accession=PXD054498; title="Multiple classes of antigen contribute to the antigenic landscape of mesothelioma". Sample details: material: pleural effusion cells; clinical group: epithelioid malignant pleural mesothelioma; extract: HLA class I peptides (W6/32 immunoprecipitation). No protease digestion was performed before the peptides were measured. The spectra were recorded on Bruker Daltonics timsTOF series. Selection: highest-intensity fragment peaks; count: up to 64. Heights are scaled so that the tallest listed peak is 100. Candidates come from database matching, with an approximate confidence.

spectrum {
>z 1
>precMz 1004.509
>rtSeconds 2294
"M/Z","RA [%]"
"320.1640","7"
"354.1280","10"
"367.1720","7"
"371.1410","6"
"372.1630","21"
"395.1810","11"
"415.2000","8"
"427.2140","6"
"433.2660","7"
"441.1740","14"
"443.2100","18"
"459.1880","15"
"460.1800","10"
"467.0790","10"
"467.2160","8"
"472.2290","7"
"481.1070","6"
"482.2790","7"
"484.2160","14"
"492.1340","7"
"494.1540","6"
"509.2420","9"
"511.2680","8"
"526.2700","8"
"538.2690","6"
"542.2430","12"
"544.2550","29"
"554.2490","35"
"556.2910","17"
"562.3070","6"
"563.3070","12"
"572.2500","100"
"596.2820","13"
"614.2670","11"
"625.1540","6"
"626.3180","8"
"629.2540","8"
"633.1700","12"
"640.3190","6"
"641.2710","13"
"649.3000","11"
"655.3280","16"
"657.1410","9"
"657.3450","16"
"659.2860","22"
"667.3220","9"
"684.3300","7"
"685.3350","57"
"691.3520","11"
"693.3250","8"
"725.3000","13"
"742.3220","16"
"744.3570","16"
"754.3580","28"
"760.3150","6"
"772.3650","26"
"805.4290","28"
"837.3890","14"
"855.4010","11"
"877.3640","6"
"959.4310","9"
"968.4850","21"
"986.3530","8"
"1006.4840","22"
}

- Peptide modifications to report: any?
  The answer is no.

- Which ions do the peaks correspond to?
  433.27: y4, 562.31: y5 +E, 691.35: y6 +E, 443.21: b4, 572.25: b5 +E, 685.34: b6 +L, 772.37: b7 +S, 554.25: b5-H2O, 667.32: b6-H2O, 754.36: b7-H2O, 855.40: b8-H2O, 544.26: a5, 657.35: a6

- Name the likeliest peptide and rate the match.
  EAIEELSTL
How sure: almost certain, 99%
Other candidates: -

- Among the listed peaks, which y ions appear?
  y4, y5 and y6.